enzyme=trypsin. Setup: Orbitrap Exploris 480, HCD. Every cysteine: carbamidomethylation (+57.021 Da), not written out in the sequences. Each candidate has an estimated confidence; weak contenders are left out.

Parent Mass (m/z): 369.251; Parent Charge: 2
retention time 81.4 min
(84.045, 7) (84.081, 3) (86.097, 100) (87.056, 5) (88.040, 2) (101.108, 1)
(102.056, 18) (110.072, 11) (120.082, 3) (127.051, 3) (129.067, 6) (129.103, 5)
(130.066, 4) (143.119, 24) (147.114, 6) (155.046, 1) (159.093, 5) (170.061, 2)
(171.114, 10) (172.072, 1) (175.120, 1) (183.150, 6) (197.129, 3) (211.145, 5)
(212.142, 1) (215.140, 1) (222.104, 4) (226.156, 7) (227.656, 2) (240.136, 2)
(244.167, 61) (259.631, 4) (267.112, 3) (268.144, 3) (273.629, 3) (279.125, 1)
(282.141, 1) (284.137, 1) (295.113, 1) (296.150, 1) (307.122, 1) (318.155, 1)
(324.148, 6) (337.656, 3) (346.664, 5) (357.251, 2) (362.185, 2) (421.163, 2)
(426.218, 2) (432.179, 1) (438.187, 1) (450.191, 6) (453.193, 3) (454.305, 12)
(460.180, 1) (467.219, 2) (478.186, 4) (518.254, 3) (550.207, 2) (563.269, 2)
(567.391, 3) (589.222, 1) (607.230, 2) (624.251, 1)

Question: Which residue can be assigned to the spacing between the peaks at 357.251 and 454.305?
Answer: Measured gap 97.054 versus residue mass 97.053: a match to proline (P).

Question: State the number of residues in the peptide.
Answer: It has 7 residues.

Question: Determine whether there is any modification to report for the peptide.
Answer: No, nothing to report.

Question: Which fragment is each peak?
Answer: y1 at 147.11; y2 at 244.17; y3 at 357.25; y4 at 454.31; y4^2 at 227.66; y5 at 567.39; b2 at 171.11; y1-18 at 129.10; y2-18 at 226.16; a2 at 143.12; int IP-28 at 183.15; int IP at 211.15; K-17 immonium at 84.08; L/I immonium at 86.10; K immonium at 101.11

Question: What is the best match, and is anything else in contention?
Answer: GLIPIPK
Reliability: high